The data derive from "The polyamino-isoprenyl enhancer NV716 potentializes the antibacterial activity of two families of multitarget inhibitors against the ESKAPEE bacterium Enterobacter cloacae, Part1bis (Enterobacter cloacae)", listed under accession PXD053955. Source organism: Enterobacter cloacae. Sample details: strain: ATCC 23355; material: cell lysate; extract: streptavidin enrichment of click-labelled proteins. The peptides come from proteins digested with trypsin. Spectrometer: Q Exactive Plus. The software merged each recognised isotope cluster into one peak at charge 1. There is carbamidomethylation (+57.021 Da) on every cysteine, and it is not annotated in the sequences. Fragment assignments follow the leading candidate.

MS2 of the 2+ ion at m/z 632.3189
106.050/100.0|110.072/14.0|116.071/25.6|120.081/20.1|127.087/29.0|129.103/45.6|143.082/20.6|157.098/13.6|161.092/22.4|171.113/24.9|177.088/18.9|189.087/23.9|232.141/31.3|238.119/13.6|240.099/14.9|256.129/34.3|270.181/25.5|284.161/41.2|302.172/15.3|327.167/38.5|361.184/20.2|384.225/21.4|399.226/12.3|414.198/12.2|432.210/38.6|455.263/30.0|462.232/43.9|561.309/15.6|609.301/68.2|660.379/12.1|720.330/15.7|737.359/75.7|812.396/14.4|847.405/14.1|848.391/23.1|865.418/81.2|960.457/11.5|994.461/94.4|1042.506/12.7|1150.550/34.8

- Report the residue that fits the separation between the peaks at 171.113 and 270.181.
  Observed 99.068, residue mass 99.068, matched to valine (V).

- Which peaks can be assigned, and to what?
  [(232.14, "y2 +GR"), (361.18, "y3 +E"), (462.23, "y4 +T"), (609.30, "y5 +F"), (737.36, "y6 +Q"), (865.42, "y7 +Q"), (994.46, "y8 +E"), (1150.55, "y10 +GV"), (171.11, "b2 +LG"), (270.18, "b3 +V"), (399.23, "b4 +E"), (720.33, "y6-NH3"), (847.41, "y7-H2O"), (848.39, "y7-NH3"), (129.10, "int. GV-CO"), (157.10, "int. GV"), (414.20, "int. GVEQ"), (120.08, "immonium F")]

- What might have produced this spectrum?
  LGVEQQFTEGR
Confidence: 99%

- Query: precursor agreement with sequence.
  The error is -1.8 ppm, given a calculated m/z of 632.3200.

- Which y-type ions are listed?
  y2, y3, y4, y5, y6, y7, y8 and y10.

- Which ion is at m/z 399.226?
  The peak at m/z 399.226 comes from b4, that is, the first 4 residues (LGVE), charge 1+.